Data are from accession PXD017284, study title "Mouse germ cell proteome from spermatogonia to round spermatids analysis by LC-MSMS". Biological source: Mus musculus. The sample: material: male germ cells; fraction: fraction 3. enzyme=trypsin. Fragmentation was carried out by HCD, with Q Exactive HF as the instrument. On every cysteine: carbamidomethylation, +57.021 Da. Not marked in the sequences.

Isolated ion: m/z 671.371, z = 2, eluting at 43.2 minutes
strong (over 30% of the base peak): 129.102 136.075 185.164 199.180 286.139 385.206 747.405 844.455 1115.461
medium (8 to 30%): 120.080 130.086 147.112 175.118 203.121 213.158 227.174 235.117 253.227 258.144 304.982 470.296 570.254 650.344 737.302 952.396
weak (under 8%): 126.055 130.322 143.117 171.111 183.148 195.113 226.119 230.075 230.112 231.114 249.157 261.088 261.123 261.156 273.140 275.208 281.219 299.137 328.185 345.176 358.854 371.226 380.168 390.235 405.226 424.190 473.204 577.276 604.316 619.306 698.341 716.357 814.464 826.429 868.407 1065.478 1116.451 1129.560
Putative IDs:
1) VLDGIPPPYDKK	high
Modified residues: none
Chemical formula: C63H100N14O18
Share of listed intensity explained: 53%
Backbone bonds with an ion: 9 of 11
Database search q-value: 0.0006
Order not fixed by the main ion series: V1-L2, P8-Y9
Ions assigned: 147.112 (y1), 275.208 (y2), 390.235 (y3), 650.344 (y5), 747.405 (y6), 844.455 (y7), 213.158 (b2), 328.185 (b3), 385.206 (b4), 129.102 (y1-H2O), 130.086 (y1-NH3), 185.164 (a2), 143.117 (internal GI-CO), 171.111 (internal GI), 195.113 (internal PP), 261.123 (internal PY), 286.139 (internal LDG), 473.204 (internal PPYD), 570.254 (internal PPPYD), 136.075 (Imm-Y)